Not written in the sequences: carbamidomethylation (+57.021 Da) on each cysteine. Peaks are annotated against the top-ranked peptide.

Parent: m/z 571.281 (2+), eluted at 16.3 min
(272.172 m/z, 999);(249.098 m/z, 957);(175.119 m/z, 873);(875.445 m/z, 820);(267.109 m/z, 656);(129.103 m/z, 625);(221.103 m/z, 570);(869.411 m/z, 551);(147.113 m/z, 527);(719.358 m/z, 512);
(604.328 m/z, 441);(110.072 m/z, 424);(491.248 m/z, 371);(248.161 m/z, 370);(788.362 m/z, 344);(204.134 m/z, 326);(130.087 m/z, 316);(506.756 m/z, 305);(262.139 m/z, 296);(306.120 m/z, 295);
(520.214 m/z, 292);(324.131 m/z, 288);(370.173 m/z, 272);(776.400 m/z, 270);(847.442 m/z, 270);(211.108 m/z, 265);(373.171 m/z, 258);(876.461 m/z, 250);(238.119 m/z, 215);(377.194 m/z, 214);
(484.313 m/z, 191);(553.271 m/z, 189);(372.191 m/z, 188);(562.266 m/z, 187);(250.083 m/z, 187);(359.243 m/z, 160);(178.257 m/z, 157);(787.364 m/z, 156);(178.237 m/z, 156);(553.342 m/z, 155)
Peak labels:
147.113 → y1
262.139 → y2
491.248 → y4
604.328 → y5
719.358 → y6
875.445 → y8
506.756 → y9^2+
267.109 → b2
324.131 → b3
129.103 → y1-H2O
130.087 → y1-NH3
372.191 → y3-H2O
373.171 → y3-NH3
249.098 → b2-H2O
306.120 → b3-H2O
520.214 → b5-H2O
562.266 → prec-H2O^2+
110.072 → immonium H
Top hit: EHGVDLTQDK
Probability correct: 99%
Explained intensity: 52% | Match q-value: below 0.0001 | Organism: Moorella thermoacetica | Order taken from the database: T7-Q8

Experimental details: The sample was obtained from Moorella thermoacetica ATCC 39073. Sample conditions: strain: ATCC 39073. The proteins underwent trypsin digestion. Which instrument and fragmentation? Orbitrap Fusion Lumos and HCD.